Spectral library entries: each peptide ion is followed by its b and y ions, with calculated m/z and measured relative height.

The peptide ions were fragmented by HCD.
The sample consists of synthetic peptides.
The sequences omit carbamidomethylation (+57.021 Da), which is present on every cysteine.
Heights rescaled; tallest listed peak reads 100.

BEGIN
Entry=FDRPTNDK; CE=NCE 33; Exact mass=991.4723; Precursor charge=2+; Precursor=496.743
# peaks
[147.113,100] = y1
[262.140,26] = y2
[263.103,7] = b2
[365.696,49] = y6²⁺
[419.204,36] = b3
[574.283,26] = y5
[617.304,19] = b5
[731.347,48] = b6
[845.411,21] = y7
[846.374,87] = b7
END

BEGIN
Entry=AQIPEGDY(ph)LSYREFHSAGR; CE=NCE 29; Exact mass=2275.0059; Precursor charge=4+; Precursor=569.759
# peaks
[200.103,40] = b2
[264.138,1] = y5²⁺
[313.187,6] = b3
[337.672,1] = y6²⁺
[390.210,2] = y4
[561.776,1] = y9²⁺
[579.918,3] = y14³⁺
[605.292,3] = y10²⁺
[655.283,100] = y16³⁺
[661.834,2] = y11²⁺
[692.977,5] = y17³⁺
[783.348,5] = y12²⁺
[840.862,2] = y13²⁺
[869.373,22] = y14²⁺
[933.894,10] = y15²⁺
[982.420,2] = y16²⁺
END

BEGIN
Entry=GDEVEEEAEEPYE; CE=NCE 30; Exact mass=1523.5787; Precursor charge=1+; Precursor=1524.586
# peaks
[173.056,15] = b2
[302.098,43] = b3
[311.124,34] = y2
[401.167,26] = b4
[408.177,100] = y3
[530.209,21] = b5
[537.219,16] = y4
[659.252,39] = b6
[788.294,30] = b7
[859.332,51] = b8
[988.374,32] = b9
[1117.417,11] = b10
END